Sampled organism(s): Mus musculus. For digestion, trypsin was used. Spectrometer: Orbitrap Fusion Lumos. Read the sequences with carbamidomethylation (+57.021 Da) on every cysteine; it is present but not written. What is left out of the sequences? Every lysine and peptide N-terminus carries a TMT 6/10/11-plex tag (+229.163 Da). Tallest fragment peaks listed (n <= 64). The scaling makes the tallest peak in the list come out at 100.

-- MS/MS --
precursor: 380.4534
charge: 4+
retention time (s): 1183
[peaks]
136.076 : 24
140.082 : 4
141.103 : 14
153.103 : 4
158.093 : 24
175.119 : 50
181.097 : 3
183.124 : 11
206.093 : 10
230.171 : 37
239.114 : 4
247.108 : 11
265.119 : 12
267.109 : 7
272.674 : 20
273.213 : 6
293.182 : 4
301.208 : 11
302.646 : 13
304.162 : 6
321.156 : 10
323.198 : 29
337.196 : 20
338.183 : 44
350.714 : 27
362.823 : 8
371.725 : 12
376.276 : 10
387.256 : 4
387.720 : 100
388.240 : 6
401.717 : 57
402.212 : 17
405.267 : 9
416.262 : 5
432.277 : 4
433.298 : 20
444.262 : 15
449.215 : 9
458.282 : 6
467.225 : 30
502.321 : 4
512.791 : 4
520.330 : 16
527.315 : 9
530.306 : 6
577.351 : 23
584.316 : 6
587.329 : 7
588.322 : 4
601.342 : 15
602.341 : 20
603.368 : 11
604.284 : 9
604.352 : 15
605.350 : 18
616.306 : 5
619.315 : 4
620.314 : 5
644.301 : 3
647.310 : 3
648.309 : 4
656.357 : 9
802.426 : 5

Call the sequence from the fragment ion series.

From precursor m/z 380.4534 and charge 4+, the neutral mass comes to 1517.784 Da.

Reading the y ions from the C-terminus, with water plus a proton (19.018) as the start:
y1 175.119: +156.101 = R
y2 338.183: +163.064 = Y
y3 467.225: +129.042 = E
y4 604.284: +137.059 = H
MH+ exceeds the last y ion by 914.51, corresponding to a stretch of undetermined residues

With a proton (1.007) as the starting point, the b ladder from the N-terminus reads:
b1 301.208: +300.201 = A with the terminal +229.16
b2 388.240: +87.032 = S
b ion 802.426: +414.186 = a stretch of undetermined residues

Between the cleavages of b 802.426 and y 604.284, by the precursor mass: 113.09 = L/I

So far the sequence reads AS<414.186>LHEYR, with masses in place of the unread parts. Leu and Ile weigh the same, so both are written L.

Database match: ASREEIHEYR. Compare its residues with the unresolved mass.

- REE: calculated 414.186, observed 414.186
The peptide's calculated mass is 1517.779 Da.

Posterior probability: 0.99
Interpreted peaks: 401.717: b5++, 175.119: y1, 338.183: y2, 230.171: whole tag, 467.225: y3, 158.093: y1-NH3, 136.076: Y immonium, 337.196: b4++, 272.674: b3++, 302.646: y4++, 301.208: b1, 321.156: y2-NH3, 527.315: b3-NH3, 449.215: y3-H2O, 604.284: y4, 656.357: b4-NH3, 273.213: a1, 388.240: b2, 802.426: b5